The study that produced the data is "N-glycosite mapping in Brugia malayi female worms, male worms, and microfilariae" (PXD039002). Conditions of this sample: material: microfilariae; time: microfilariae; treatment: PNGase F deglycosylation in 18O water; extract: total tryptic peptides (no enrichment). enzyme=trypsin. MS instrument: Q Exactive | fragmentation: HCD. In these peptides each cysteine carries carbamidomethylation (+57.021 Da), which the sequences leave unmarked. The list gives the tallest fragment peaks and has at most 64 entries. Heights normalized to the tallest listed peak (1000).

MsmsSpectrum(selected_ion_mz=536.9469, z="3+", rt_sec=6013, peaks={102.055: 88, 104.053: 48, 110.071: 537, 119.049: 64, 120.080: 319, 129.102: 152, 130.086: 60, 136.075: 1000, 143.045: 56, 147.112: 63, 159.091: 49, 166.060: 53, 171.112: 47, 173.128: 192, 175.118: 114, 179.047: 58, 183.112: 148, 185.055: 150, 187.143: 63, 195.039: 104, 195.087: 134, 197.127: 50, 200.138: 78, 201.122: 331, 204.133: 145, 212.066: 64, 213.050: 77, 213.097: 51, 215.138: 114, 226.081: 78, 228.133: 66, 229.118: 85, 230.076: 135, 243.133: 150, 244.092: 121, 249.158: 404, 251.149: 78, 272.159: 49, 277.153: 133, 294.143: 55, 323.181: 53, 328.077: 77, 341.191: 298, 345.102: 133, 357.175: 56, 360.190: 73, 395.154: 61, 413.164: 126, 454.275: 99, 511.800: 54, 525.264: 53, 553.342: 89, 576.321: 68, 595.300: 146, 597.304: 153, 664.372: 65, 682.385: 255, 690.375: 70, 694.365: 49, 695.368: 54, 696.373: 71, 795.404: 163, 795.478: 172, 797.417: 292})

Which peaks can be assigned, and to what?
Imm-H at 110.071; y3 at 341.191; y6 at 682.385; y1-H2O at 129.102; y2 at 204.133; b2 at 230.076; b3 at 345.102; y4 at 454.275; y5 at 553.342; Imm-E at 102.055; b3-NH3 at 328.077; b2-NH3 at 213.050; y12(2+) at 690.375; y10(2+) at 576.321; y6-H2O at 664.372; b2-H2O at 212.066; y1 at 147.112; y1-NH3 at 130.086; LEN internal at 357.175; y9(2+) at 511.800; y3-H2O at 323.181

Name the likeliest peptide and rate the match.
DNDLENIIEVIHGK
Confidence in the match: high, 99%
Could also be: none